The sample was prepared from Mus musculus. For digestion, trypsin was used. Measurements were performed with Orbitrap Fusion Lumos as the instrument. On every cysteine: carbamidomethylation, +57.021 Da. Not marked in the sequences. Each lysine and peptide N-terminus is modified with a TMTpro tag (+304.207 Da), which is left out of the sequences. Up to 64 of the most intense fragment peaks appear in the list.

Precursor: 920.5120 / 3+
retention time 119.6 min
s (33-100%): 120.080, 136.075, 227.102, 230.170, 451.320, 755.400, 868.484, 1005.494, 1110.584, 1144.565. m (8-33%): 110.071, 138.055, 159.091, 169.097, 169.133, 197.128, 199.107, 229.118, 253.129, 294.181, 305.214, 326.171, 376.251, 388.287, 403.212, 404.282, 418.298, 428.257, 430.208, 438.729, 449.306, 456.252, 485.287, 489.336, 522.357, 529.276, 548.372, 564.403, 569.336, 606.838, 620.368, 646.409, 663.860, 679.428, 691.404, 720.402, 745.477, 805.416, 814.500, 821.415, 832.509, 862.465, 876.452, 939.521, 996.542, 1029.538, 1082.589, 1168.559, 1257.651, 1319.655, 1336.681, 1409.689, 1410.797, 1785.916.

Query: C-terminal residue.
Lysine, symbol K.

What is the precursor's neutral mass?
2758.514 Da = 3 × (m/z − 1.00728).

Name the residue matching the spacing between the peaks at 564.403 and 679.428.
The gap amounts to 115.025; the matching residue is aspartate (D) at residue mass 115.027.

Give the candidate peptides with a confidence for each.
VIEVSHWGNIAVEENVDLK (very high)

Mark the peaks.
- 110.071: imm H
- 159.091: imm W
- 305.214: cleaved tag
- 404.282: b1
- 451.320: y1
- 485.287: b6(2+)
- 564.403: y2
- 606.838: b8(2+)
- 646.409: b3
- 663.860: b9(2+)
- 679.428: y3
- 720.402: b10(2+)
- 745.477: b4
- 814.500: b5-18
- 832.509: b5

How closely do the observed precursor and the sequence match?
The calculated m/z comes out at 920.5123, for an error of -0.3 ppm.

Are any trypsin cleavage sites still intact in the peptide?
Zero missed sites.

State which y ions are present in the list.
y1, y2 and y3.